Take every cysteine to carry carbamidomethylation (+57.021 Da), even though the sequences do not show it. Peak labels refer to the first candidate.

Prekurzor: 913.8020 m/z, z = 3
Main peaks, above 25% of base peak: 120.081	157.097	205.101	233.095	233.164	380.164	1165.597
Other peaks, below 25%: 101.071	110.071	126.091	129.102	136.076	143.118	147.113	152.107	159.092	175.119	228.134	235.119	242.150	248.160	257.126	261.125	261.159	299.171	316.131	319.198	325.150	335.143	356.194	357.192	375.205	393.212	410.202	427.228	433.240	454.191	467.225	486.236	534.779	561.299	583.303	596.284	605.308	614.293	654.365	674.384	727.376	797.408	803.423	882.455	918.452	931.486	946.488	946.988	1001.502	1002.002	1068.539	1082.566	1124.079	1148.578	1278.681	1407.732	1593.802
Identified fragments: 101.071 imm. Q, 110.071 imm. H, 120.081 imm. F, 126.091 imm. K(ac)-NH3, 129.102 y1-H2O+, 143.118 imm. K(ac), 147.113 y1+, 159.092 imm. W, 205.101 a2+, 228.134 internal-IGG, 233.095 b2+, 233.164 internal-FI-CO, 235.119 internal-PH, 242.150 internal-LQ, 248.160 y2+, 257.126 internal-QGA, 261.159 internal-FI, 299.171 internal-GLQ, 316.131 internal-WE, 319.198 y3+, 356.194 internal-IQN, 357.192 internal-K[Acetyl]W, 375.205 internal-FIGG, 380.164 b3+, 393.212 y7-H2O++, 427.228 internal-QGAK[Acetyl], 433.240 y4+, 486.236 internal-K[Acetyl]WE, 534.779 y9++, 561.299 y5+, 583.303 y10++, 605.308 internal-PHQEI, 674.384 y6+, 797.408 y13++, 803.423 y7+, 882.455 y14++, 931.486 y8+, 946.488 y16++, 946.988 y16++ iso1, 1002.002 y17-NH3++, 1068.539 y9+, 1124.079 y20++, 1148.578 y10-NH3+, 1165.597 y10+, 1278.681 y11+, 1407.732 y12+, 1593.802 y13+
Shortlist:
* TMFIGGLQGAK[Acetyl]WEIPHQEIQNATK (prob. 0.90)
Formula: C123H191N33O36S | Calculated mass: 2738.3850 Da | Precursor mass error: -0.3 ppm | Intensity explained: 82% | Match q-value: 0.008 | Species: Escherichia coli | Neutral mass: 2738.384 Da | Stretches of unproven order: T1-M2, G5-Q8, G9-A10

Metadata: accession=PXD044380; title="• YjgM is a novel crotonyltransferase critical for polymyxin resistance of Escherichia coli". Source species: Escherichia coli. Digested with trypsin. Data were collected with HCD fragmentation on Q Exactive.